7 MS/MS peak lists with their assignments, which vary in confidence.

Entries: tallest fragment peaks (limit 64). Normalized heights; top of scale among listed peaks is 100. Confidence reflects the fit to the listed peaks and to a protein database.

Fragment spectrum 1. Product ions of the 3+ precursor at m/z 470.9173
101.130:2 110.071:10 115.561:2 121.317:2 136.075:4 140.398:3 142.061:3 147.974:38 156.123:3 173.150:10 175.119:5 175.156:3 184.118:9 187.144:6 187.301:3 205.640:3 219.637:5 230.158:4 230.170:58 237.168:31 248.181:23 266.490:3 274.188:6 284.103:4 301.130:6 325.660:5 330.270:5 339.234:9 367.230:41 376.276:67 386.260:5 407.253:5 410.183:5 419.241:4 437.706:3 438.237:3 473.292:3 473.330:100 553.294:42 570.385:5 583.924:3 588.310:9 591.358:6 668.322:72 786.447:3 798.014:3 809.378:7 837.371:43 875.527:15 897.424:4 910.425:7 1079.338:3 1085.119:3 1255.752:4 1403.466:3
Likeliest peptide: not identified

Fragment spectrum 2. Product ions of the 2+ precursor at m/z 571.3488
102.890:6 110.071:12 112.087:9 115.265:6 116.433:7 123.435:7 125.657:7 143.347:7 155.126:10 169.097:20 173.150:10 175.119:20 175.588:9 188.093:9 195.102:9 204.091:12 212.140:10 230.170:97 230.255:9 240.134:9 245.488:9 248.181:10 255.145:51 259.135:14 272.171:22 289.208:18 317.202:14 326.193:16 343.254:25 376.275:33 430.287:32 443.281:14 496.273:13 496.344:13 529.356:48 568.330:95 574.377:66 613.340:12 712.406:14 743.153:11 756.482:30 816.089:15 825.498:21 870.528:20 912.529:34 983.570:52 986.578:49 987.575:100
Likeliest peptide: [+229.1629]-SLVINNPR (85%)
Modifications: a TMT 6/10/11-plex tag on the N-terminus | Backbone bonds with an ion: 6 of 7
Fragment assignments: 230.170 cleaved tag | 255.145 y_2-NH3 | 529.356 b_3 | 430.287 b_2 | 756.482 b_5 | 272.171 y_2 | 825.498 y_7 | 870.528 b_6 | 175.119 y_1 | 289.208 a_1 | 317.202 b_1 | 712.406 y_6 | 613.340 y_5 | 112.087 immonium R-NH3

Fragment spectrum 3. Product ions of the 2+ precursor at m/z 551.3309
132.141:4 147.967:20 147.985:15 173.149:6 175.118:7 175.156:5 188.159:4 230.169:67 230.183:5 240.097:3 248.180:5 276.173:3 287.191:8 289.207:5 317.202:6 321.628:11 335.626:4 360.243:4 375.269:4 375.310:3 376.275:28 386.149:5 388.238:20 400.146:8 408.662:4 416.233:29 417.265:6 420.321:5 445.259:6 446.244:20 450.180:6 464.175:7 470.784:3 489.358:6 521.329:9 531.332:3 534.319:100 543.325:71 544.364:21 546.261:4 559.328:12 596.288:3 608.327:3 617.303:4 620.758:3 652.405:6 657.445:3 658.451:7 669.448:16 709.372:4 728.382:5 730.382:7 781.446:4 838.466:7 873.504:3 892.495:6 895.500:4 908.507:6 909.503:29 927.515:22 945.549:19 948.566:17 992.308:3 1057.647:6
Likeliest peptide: unknown

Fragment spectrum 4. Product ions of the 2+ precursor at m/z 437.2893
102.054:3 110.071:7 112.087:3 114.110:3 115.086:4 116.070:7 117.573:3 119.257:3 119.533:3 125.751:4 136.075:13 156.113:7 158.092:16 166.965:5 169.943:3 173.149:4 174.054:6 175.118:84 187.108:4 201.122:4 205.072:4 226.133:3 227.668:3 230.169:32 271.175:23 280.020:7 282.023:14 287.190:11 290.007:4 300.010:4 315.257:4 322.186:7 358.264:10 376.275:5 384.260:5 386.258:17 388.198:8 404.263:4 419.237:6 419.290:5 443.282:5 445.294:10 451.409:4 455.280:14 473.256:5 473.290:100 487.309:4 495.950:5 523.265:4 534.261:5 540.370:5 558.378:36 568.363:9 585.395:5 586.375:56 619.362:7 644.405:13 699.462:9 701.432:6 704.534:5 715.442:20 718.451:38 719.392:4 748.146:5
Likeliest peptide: unassigned

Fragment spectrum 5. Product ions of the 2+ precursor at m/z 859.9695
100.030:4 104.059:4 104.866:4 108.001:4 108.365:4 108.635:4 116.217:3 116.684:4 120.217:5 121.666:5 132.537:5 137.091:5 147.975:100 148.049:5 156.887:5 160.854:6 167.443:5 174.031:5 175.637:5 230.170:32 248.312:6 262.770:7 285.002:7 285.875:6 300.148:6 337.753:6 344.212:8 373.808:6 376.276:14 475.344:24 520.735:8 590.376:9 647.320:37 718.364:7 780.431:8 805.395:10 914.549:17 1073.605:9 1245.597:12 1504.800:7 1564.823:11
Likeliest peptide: [+229.1629]-NSTDASPNLDVK[+229.1629] (95%)
Modifications: a TMT 6/10/11-plex tag on the N-terminus and a TMT 6/10/11-plex tag on K12 | Backbone bonds with an ion: 7 of 11
Fragment assignments: 647.320 b_4 | 230.170 cleaved tag | 475.344 y_2 | 914.549 y_6 | 376.276 y_1 | 805.395 b_6 | 590.376 y_3 | 344.212 b_1 | 718.364 b_5

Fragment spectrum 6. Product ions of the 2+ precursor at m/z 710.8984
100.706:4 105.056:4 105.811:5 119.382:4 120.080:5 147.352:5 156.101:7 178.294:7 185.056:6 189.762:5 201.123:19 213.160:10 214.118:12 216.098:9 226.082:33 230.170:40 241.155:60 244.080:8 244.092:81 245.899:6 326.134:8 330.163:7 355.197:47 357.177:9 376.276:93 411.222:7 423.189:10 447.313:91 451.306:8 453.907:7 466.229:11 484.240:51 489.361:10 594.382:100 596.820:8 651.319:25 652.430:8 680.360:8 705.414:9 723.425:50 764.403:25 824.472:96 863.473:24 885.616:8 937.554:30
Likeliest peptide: no reliable match

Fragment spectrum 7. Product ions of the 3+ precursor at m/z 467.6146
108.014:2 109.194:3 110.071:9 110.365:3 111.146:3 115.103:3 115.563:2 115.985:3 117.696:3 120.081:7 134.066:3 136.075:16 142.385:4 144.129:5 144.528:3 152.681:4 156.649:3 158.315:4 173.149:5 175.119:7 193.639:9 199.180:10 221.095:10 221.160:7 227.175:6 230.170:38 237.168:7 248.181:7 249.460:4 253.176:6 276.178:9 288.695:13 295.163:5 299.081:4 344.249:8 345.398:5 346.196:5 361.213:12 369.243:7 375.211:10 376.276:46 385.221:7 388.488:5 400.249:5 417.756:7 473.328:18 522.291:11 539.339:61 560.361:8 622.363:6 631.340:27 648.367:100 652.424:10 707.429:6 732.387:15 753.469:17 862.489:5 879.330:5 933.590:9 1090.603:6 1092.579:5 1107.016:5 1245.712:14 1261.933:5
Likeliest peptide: [+229.1629]-RFDTIYK[+229.1629] (85%)
Modifications: a TMT 6/10/11-plex tag on the N-terminus and a TMT 6/10/11-plex tag on K7 | Backbone bonds with an ion: 5 of 6
Fragment assignments: 648.367 b_3 | 539.339 y_2 | 376.276 y_1 | 230.170 cleaved tag | 631.340 b_3-NH3 | 753.469 y_4 | 136.075 immonium Y | 732.387 b_4-NH3 | 652.424 y_3 | 375.211 b_4^2 | 193.639 b_1^2 | 120.081 immonium F

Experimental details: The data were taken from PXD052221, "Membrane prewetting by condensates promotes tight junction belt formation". The sample originates from Canis lupus familiaris. The protein sample was treated with trypsin for digestion. For these measurements the instrument was Orbitrap Fusion Lumos.